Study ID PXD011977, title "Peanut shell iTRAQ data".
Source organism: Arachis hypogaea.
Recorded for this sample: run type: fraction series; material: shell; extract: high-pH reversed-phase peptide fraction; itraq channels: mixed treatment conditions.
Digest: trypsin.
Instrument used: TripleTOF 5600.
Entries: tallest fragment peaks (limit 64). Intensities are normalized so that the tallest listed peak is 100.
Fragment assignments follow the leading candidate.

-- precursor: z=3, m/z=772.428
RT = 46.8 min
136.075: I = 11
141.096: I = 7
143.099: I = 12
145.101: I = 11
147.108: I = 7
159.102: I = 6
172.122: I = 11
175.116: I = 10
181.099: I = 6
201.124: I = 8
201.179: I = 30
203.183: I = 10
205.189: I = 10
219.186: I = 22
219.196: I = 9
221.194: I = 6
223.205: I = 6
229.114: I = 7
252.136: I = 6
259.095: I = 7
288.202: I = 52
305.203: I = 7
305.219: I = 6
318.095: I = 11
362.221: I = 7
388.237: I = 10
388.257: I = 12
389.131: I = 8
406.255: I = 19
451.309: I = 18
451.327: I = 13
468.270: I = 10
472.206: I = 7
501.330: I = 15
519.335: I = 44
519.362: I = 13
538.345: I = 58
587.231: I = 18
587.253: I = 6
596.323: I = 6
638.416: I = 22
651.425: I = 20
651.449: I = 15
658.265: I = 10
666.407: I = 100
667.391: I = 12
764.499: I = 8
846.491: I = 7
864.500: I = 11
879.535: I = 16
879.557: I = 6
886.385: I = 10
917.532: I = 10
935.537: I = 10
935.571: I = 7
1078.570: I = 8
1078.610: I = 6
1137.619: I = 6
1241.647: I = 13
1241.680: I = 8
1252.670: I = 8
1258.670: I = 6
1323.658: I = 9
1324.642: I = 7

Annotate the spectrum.
mz,ion
451.309,y1
538.345,y2
651.425,y3
764.499,y4
879.535,y5
406.255,b1
519.335,b2
666.407,b3
864.500,b5
935.537,b6
1323.658,b10
501.330,b2-18
846.491,b5-18
917.532,b6-18
638.416,a3
229.114,internal LD

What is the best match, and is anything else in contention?
[iTRAQ8plex]-TLFPTASDDALDLLSK[iTRAQ8plex]
P(correct): 0.99

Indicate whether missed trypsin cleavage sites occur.
No site was missed.